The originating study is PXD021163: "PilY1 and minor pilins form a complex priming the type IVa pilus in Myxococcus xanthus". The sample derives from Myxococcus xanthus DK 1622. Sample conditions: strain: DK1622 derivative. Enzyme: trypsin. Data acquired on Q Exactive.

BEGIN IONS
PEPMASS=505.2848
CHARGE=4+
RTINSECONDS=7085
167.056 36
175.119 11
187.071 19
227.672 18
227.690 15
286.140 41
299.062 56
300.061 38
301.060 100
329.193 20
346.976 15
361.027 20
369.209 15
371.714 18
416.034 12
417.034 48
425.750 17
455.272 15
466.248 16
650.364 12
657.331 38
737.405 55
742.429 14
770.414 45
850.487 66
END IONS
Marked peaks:
175.12 y(1) +R
329.19 y(3) +GP
466.25 y(4) +H
650.36 y(6) +AL
737.41 y(7) +S
369.21 y(7)++
850.49 y(8) +L
425.75 y(8)++
657.33 b(6)
770.41 b(7) +L
286.14 internal DAV
455.27 internal ARLN
Assignment: SDARLNLIDAVLSALHGPR, probable
PTMs: none; Molecular formula: C87H148N28O27; Calculated mass: 2017.1069 Da; Cleavages seen: 8 of 18; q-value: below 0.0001; From protein: asparaginase (ansA, Q1D1X2); Protein's organism: Myxococcus xanthus; Order not fixed by the main ion series: S1-N6, I8-V11, A14-L15, G17-P18